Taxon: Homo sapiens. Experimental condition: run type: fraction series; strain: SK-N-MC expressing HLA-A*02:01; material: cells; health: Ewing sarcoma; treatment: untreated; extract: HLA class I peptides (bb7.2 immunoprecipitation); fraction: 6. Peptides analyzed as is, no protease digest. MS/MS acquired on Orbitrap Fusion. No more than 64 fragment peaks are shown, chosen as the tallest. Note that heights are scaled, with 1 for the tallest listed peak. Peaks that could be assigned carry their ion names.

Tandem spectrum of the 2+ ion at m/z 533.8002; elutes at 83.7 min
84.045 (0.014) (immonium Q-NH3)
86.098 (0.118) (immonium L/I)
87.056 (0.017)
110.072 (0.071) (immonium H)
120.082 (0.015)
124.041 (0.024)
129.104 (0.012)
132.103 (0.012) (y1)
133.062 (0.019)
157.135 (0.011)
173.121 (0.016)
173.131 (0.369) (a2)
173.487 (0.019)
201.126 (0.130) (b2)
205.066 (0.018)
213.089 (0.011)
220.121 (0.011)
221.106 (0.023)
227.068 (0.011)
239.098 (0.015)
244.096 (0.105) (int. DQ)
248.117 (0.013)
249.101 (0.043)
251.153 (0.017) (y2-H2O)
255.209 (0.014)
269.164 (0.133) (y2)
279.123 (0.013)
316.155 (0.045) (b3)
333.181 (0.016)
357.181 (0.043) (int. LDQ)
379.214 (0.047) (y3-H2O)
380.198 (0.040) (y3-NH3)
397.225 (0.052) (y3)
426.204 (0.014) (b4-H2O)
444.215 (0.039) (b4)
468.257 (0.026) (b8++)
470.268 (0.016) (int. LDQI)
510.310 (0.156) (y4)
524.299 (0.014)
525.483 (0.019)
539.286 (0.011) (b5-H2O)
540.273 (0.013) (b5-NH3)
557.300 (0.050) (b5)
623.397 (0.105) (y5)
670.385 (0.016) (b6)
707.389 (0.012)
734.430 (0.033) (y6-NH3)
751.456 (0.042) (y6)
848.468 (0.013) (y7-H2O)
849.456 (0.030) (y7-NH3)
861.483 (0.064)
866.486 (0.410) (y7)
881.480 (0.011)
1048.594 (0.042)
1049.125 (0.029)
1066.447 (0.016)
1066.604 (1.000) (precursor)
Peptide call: SLDQIIQHL [confident]
Modifications: none; Chemical formula: C47H79N13O15; Calculated mass: 1065.5819 Da; Precursor error: +3.7 ppm; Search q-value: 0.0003; Protein: Regulator of telomere elongation helicase 1 (RTEL1, Q9NZ71); Protein's organism: Homo sapiens; Order not shown by the fragments: S1-L2